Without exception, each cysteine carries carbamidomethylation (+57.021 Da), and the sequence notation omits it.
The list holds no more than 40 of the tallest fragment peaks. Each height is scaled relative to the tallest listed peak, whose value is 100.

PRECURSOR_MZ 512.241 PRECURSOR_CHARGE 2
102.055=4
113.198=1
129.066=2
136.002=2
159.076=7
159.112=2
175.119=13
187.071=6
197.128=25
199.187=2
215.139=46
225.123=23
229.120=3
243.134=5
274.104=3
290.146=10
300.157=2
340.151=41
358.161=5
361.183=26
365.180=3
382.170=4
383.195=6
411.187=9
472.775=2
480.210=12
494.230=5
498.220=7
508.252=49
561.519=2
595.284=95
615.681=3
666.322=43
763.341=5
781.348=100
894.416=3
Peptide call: ELDASFADR (confident)
Theoretical neutral mass: 1022.4669 Da
Intensity explained: 88%
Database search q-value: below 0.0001
From protein: Acetyltransferase (GNAT) family protein (FEAC_03650, A0A0D8FYW7)
Protein positions: 20-28
Species: Ferrimicrobium acidiphilum
Observed mass: 1022.467 Da
Residues whose order the peaks leave open: E1-L2
Fragment annotation: 102.055: a1, 159.076: internal AS, 175.119: y1, 187.071: internal DA, 215.139: a2, 225.123: b2-H2O, 229.120: internal LD, 243.134: b2, 274.104: internal DAS, 290.146: y2, 300.157: internal LDA, 340.151: b3-H2O, 358.161: b3, 361.183: y3, 382.170: y7-H2O^2, 411.187: b4-H2O, 498.220: b5-H2O, 508.252: y4, 595.284: y5, 666.322: y6, 763.341: y7-H2O, 781.348: y7

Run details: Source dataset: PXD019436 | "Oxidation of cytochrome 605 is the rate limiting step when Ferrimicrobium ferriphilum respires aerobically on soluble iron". The sample derives from Ferrimicrobium acidiphilum DSM 19497. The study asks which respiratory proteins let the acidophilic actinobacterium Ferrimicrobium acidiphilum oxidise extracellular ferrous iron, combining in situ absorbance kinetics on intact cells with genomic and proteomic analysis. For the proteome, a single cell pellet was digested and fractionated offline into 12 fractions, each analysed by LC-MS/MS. The sample: strain: DSM 19497; material: cells. The sample was digested using trypsin. Note that the data were acquired on Orbitrap Fusion with HCD fragmentation.